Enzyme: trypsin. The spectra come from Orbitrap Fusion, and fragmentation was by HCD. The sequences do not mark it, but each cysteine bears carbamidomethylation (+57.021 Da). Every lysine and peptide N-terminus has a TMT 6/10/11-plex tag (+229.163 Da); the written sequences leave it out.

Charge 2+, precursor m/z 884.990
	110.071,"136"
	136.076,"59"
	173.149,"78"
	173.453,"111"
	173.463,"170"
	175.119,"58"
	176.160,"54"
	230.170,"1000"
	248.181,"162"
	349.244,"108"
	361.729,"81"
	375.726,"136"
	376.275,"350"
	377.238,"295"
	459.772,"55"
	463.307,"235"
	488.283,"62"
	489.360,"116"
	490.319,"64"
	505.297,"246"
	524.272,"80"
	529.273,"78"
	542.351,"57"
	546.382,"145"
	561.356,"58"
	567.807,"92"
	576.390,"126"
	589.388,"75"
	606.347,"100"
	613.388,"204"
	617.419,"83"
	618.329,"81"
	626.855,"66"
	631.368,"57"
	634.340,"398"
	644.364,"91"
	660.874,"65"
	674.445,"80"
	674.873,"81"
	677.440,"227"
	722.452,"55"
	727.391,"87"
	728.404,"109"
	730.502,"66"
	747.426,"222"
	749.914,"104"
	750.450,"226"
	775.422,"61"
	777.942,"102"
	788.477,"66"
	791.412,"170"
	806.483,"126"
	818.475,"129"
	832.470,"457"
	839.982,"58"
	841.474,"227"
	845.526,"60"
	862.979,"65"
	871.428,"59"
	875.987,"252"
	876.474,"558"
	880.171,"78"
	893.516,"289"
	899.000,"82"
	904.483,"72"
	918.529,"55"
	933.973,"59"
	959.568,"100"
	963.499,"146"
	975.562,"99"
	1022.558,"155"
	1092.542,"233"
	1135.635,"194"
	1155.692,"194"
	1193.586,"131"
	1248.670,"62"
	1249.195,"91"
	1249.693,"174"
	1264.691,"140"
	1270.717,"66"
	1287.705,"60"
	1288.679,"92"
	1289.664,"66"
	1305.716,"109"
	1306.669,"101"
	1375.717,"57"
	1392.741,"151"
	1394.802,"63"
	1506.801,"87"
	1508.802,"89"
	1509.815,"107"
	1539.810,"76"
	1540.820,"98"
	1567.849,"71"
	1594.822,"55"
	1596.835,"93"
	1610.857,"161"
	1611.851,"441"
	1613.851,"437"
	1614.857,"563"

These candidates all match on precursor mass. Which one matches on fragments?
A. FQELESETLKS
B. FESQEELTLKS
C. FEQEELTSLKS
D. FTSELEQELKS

FQELESETLKS, listed as A.

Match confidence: 0.99
Fragment annotation: 230.170 = intact tag, 876.474 = b5, 832.470 = b10(2+), 634.340 = b3, 377.238 = b1, 893.516 = y6, 875.987 = prec-H2O(2+), 505.297 = b2, 463.307 = y2, 1092.542 = b7, 677.440 = y4, 747.426 = b4, 1135.635 = y8, 1022.558 = y7, 1392.741 = y10, 963.499 = b6, 1264.691 = y9, 1193.586 = b8, 806.483 = y5, 576.390 = y3, 349.244 = a1, 1306.669 = b9, 606.347 = a3, 788.477 = y5-H2O, 1375.717 = y10-NH3